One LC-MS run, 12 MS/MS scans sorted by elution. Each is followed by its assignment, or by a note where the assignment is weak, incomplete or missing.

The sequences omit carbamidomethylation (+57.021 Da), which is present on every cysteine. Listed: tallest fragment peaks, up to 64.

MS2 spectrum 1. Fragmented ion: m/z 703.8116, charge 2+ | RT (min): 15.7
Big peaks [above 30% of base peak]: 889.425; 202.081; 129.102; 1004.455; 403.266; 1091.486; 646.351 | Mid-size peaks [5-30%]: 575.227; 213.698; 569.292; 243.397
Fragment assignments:
y(1)-H2O: 129.102
b(2): 202.081
y(4): 403.266
y(7): 646.351
y(10): 889.425
y(11): 1004.455
y(12): 1091.486
Candidate: NSNSDGGEGGEGAKK (probable)
Modified residues: none
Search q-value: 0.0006

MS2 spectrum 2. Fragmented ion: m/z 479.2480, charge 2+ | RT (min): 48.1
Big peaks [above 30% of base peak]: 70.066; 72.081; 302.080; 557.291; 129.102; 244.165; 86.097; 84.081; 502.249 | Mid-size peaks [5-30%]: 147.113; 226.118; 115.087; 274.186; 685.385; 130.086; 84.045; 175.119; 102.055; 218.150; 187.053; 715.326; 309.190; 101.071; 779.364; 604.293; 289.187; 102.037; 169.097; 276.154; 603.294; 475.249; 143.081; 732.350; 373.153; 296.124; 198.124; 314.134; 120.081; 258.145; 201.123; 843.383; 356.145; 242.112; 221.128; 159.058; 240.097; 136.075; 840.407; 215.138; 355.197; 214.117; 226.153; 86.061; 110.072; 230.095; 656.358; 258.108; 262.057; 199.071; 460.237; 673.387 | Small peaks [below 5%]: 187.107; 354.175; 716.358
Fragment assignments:
imm(P): 70.066
imm(E-H2O): 84.045
imm(K-NH3): 84.081
a(1): 102.055
y(1)-H2O: 129.102
y(1)-NH3: 130.086
y(1): 147.113
y(2)-H2O: 226.153
y(2): 244.165
b(2): 258.145
b(3): 355.197
int. PEE: 356.145
y(5): 603.294
Candidate: EKPEETPK (probable)
Modified residues: none
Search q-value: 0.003

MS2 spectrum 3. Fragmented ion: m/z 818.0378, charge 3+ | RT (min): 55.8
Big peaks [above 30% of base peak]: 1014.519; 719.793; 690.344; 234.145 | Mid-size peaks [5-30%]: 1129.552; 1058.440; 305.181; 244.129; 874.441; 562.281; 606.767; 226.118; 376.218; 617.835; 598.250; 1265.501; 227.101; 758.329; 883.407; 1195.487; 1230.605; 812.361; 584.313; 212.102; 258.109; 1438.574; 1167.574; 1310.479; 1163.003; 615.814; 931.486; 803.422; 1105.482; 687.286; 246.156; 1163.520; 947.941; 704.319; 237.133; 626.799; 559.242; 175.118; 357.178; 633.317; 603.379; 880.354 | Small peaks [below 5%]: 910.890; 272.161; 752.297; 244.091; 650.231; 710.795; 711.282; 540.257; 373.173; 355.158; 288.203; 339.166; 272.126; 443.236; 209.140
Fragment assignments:
int. PN: 212.102
b(2)-H2O: 226.118
b(2)-NH3: 227.101
y(2): 234.145
int. QD: 244.091
b(2): 244.129
int. EGA: 258.109
y(3): 305.181
b(3)-H2O: 355.158
b(3): 373.173
y(4): 376.218
b(5): 559.242
y(6): 562.281
b(13)(2+): 598.250
y(7): 633.317
b(7): 687.286
y(8): 690.344
b(15)-H2O(2+): 710.795
b(15)-NH3(2+): 711.282
b(15)(2+): 719.793
b(8): 758.329
y(9): 803.422
p-NH3(3+): 812.361
y(19)(2+): 883.407
y(11): 1014.519
b(12): 1058.440
y(12): 1129.552
b(13): 1195.487
b(15): 1438.574
Candidate: KDEGEGAAGAGDHQDPNLGAGEAASK (secure)
Modified residues: none
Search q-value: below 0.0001

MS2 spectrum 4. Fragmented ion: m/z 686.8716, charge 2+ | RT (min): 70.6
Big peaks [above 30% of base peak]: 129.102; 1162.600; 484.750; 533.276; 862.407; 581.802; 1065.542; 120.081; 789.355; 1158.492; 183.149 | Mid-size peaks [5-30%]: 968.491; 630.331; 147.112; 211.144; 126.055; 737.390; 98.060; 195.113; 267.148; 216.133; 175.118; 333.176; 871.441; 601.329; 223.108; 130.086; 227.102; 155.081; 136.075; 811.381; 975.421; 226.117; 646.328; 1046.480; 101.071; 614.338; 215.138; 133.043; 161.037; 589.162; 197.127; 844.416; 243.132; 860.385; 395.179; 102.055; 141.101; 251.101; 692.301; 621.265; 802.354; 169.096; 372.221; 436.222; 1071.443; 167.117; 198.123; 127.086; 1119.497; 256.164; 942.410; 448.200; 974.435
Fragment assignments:
imm(Q): 101.071
imm(Y): 136.075
y(1): 175.118
a(2): 183.149
b(2): 211.144
y(8)(2+): 436.222
y(9)(2+): 484.750
y(10)(2+): 533.276
y(11)(2+): 581.802
y(12)(2+): 630.331
y(6): 646.328
y(8): 871.441
y(9): 968.491
y(10): 1065.542
y(11): 1162.600
Candidate: IPPPPPQPYGPGR (secure)
Modified residues: none
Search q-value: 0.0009
Probably co-isolated: SKSEMSYIDGEK/2 at m/z 687.31, with y(1) 147.112, b(2) 216.133, y(3) 333.176, y(4) 448.200, y(7) 811.381, y(10) 1158.492

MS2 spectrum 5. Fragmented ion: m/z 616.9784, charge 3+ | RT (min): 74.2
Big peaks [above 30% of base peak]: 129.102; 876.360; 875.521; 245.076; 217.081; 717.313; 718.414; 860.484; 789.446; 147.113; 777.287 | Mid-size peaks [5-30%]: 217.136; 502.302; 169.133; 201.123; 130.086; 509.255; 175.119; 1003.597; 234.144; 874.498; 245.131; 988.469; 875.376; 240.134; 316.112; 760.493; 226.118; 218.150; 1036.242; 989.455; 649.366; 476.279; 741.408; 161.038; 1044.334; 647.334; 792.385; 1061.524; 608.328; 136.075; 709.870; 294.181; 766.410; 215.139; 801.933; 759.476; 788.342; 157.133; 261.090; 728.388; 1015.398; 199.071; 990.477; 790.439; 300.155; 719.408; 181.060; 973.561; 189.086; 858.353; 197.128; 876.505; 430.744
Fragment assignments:
y(1)-H2O: 129.102
y(1)-NH3: 130.086
y(1): 147.113
y(2): 234.144
y(9)(2+): 430.744
y(4): 476.279
y(7): 718.414
b(7): 777.287
y(8): 789.446
b(8)-H2O: 858.353
y(9): 860.484
b(8): 876.360
y(10): 973.561
b(9): 989.455
Candidate: DSKEDSDVLAAGGKIESK (probable)
Modified residues: none
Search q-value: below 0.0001

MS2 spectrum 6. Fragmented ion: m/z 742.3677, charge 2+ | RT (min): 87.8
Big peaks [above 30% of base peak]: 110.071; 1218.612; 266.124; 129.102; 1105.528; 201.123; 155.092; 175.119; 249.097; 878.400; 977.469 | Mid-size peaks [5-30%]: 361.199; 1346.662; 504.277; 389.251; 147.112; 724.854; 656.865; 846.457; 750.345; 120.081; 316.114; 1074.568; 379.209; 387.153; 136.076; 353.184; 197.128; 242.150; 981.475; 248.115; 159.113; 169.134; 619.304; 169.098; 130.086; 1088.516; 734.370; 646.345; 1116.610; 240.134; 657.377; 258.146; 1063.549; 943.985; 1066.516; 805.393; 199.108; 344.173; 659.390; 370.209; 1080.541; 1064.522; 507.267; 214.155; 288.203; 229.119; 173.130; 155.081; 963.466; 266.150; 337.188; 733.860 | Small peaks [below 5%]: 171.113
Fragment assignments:
imm(H): 110.071
y(1): 175.119
int. QL-CO: 214.155
int. QL: 242.150
b(2)-H2O: 248.115
b(2)-NH3: 249.097
b(2): 266.124
y(2): 288.203
b(3)-H2O: 361.199
int. QLQ: 370.209
b(3): 379.209
y(3): 389.251
y(4): 504.277
b(4): 507.267
y(5): 619.304
p-NH3(2+): 733.860
y(6): 750.345
y(7): 878.400
y(8): 977.469
y(9): 1105.528
y(10): 1218.612
y(11): 1346.662
Candidate: HQLQVQMDDTLR (secure)
Modified residues: none
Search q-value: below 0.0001

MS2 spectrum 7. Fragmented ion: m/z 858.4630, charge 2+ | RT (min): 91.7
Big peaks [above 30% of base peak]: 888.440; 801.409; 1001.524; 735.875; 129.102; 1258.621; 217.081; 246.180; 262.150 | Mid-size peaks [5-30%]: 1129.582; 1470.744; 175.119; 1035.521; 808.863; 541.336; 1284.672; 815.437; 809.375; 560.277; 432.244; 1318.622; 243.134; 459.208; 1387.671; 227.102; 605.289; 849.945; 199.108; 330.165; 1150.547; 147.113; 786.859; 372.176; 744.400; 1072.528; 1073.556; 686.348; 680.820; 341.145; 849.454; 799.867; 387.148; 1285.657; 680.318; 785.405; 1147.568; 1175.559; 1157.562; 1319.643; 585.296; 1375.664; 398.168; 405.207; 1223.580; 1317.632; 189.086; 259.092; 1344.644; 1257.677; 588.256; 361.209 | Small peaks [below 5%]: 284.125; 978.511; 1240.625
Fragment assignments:
y(1)-H2O: 129.102
y(1): 147.113
y(2): 246.180
y(3): 361.209
int. EEL: 372.176
b(3)-NH3: 398.168
y(4): 432.244
b(5): 585.296
b(6): 686.348
b(13)(2+): 735.875
b(14)(2+): 785.405
p-H2O(2+): 849.454
p-NH3(2+): 849.945
b(9): 1072.528
b(11): 1284.672
b(13): 1470.744
Candidate: REEVATKEELVADVK (secure)
Modified residues: none
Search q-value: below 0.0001
Probably co-isolated: SELEEQLSPVAEETR/2 at m/z 858.92, with y(1) 175.119, b(2) 217.081, b(3) 330.165, y(3) 405.207, b(4) 459.208, y(5) 605.289, y(7) 801.409, y(8) 888.440, y(9) 1001.524, y(10) 1129.582, y(11) 1258.621, y(12) 1387.671

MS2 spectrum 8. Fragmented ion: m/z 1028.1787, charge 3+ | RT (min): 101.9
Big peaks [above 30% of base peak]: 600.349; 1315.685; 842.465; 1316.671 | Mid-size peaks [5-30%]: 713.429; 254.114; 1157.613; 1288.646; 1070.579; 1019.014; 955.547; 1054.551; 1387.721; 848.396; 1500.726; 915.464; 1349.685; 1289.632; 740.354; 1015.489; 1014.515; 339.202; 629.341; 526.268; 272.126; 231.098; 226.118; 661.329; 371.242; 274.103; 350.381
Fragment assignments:
int. PQ: 226.118
b(3)-H2O: 254.114
b(3): 272.126
y(5): 600.349
y(6): 713.429
b(9)-H2O: 740.354
y(7): 842.465
y(8): 955.547
b(12): 1054.551
y(9): 1070.579
y(10): 1157.613
y(12): 1315.685
y(27)(2+): 1349.685
Candidate: SPSLSGASAKPAPQSSENAGTSDLELPISQR (probable)
Modified residues: none
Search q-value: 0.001

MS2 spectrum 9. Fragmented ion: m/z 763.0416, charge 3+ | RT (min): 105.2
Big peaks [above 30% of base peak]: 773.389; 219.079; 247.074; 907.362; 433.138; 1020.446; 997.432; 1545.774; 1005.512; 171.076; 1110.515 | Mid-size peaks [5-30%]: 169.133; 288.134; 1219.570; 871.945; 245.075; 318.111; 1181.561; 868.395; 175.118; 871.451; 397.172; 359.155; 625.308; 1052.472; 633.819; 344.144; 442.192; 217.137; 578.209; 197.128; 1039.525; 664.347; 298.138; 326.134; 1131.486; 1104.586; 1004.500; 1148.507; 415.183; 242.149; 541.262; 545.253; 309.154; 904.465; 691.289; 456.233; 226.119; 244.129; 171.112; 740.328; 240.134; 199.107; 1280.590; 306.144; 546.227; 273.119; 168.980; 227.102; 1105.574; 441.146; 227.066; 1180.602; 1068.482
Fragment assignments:
a(2): 219.079
b(2): 247.074
b(3): 318.111
int. DDK: 359.155
b(4): 433.138
int. PTQD: 442.192
int. PTQDV: 541.262
b(5): 546.227
y(14)(2+): 773.389
y(16)(2+): 871.451
y(16)(2+) isotope: 871.945
y(8): 904.465
y(9): 1005.512
y(10): 1104.586
y(14): 1545.774
Candidate: DMADLPVPTQDVTSDDKQALK (probable)
Modified residues: none
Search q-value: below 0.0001

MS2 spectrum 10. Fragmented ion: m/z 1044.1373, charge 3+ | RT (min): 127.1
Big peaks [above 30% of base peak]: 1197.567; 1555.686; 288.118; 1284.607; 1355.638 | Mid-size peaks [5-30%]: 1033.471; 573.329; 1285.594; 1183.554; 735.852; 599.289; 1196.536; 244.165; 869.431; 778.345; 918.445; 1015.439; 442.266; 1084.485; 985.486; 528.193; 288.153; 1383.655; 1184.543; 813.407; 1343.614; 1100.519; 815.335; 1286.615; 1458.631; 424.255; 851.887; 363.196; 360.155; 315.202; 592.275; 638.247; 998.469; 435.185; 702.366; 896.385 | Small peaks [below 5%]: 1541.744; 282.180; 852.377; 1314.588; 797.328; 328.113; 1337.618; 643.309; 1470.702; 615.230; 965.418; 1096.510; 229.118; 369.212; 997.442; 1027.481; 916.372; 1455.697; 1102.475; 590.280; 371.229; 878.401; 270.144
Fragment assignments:
y(3): 315.202
b(3): 360.155
y(11)(2+): 592.275
y(8): 869.431
b(9)-H2O: 916.372
y(17)(2+): 965.418
y(9): 998.469
b(10)-H2O: 1015.439
b(10): 1033.471
y(11): 1183.554
y(23)-H2O(2+): 1197.567
Candidate: MEVEETAGSVPAEELVEM[Oxidation]NAEPQEAEPAK (uncertain)

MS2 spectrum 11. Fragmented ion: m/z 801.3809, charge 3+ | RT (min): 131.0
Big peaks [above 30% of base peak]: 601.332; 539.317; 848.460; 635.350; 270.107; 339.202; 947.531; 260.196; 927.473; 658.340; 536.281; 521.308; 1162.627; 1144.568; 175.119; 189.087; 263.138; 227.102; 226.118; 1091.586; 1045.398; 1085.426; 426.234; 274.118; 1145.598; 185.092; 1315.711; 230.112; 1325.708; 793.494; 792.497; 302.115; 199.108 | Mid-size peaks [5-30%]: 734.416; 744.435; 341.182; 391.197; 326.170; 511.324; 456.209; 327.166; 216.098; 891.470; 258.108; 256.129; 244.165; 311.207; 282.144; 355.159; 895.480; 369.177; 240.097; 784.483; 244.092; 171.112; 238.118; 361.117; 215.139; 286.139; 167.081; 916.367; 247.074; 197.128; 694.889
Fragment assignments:
b(2): 189.087
y(2): 260.196
b(3)-H2O: 302.115
y(6): 744.435
y(7): 891.470
y(16)-CH4SO(2+): 895.480
y(16)(2+): 927.473
y(9): 1091.586
y(10)-NH3: 1145.598
y(10): 1162.627
Candidate: STMDNPTTTQYASLM[Oxidation]HSFILK (probable)
Modified residues: oxidation on M15
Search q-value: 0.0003

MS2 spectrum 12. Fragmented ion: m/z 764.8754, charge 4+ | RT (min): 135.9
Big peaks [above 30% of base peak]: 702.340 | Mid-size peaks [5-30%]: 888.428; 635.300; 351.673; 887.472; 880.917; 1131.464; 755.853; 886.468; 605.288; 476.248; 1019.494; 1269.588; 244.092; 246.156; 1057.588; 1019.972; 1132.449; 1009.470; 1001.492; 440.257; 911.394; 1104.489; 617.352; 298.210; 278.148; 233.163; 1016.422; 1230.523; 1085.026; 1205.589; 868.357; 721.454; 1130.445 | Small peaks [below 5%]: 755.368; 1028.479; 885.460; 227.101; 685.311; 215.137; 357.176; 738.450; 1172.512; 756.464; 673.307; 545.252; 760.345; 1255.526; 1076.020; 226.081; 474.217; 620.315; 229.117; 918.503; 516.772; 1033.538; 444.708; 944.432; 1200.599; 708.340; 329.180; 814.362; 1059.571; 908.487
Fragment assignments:
int. TL: 215.137
int. PE: 227.101
y(2): 246.156
int. KEA: 329.180
y(6)(2+): 351.673
y(7)(2+): 444.708
b(4): 474.217
y(4): 476.248
b(5): 545.252
y(5): 605.288
b(6): 673.307
y(6)-NH3: 685.311
y(6): 702.340
b(7): 760.345
b(17)(2+): 880.917
y(7): 888.428
b(9): 944.432
y(8): 1001.492
b(20)-H2O(2+): 1019.494
b(20)-NH3(2+): 1019.972
b(20)(2+): 1028.479
b(21)-H2O(2+): 1076.020
b(21)(2+): 1085.026
Candidate: SEKEAQSPSPPHPISMGPPTLWPETEAR (probable)
Modified residues: none
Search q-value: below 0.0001

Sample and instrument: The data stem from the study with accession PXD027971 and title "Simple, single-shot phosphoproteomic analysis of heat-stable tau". Organisms in this study: Macaca mulatta and Rattus norvegicus. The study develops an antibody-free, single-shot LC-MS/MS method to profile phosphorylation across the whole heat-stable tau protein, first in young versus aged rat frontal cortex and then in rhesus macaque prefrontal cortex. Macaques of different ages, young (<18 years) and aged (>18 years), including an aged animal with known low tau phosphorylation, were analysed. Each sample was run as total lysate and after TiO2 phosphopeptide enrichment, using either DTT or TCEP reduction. Recorded for this sample: material: dorsolateral prefrontal cortex; time: 19.5 years of age; age group: aged, low tau phosphorylation; extract: heat-stable fraction, total lysate (unenriched). Enzyme: trypsin. Note that the instrument was Q Exactive.